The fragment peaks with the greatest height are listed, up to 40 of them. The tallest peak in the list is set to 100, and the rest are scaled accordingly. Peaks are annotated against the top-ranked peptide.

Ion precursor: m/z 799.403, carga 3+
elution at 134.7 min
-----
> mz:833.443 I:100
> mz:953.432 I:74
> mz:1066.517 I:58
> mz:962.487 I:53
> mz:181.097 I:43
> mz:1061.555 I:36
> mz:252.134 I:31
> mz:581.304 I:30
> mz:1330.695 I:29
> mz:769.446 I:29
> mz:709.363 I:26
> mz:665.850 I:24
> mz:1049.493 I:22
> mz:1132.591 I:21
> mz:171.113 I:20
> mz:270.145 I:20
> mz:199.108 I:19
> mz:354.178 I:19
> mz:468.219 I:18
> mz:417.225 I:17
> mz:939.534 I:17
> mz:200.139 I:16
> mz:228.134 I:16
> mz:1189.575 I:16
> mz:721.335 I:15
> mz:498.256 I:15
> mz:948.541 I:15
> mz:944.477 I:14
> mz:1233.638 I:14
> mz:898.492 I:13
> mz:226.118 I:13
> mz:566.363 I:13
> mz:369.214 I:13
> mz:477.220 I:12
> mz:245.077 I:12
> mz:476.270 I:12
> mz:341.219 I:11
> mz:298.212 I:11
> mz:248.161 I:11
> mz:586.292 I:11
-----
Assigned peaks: 248.16 is y2+; 476.27 is y4+; 833.44 is y7+; 417.23 is y7++; 962.49 is y8+; 1061.56 is y9+; 1132.59 is y10+; 1233.64 is y11+; 1330.70 is y12+; 665.85 is y12++; 226.12 is b2+; 354.18 is b3+; 468.22 is b4+; 581.30 is b5+; 709.36 is b6+; 953.43 is b8+; 1066.52 is b9+; 769.45 is y7-CH4SO+; 898.49 is y8-CH4SO+; 944.48 is y8-H2O+; 1049.49 is b9-NH3+; 171.11 is int AV; 181.10 is int PT-H2O; 199.11 is int PT; 200.14 is int NL-CO; 228.13 is int NL; 245.08 is int ED; 252.13 is int PTA-H2O; 270.15 is int PTA; 369.21 is int PTAV; 498.26 is int PTAVE; 586.29 is int PLM[+15.9949]EV
Candidate: PQQNLQEDLPTAVEPLM[+15.9949]EVTK, very strong
Modified residues: oxidation on M17
Elemental formula: C103H170N26O37S
Bonds covered: 14 of 20
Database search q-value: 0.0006
Protein match: PHD finger protein 3 (PHF3, Q92576)
Species: Homo sapiens
Order taken from the database: P1-Q2, E7-D8, P15-M17, E18-V19, T20-K21

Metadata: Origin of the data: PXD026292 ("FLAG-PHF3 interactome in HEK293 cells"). Sample source (organism): Homo sapiens. Experimental condition: strain: HEK293T; material: cells (anti-FLAG immunoprecipitate); time: 48 h after transfection. Cleavage enzyme: trypsin. MS/MS on Q Exactive, fragmentation by HCD.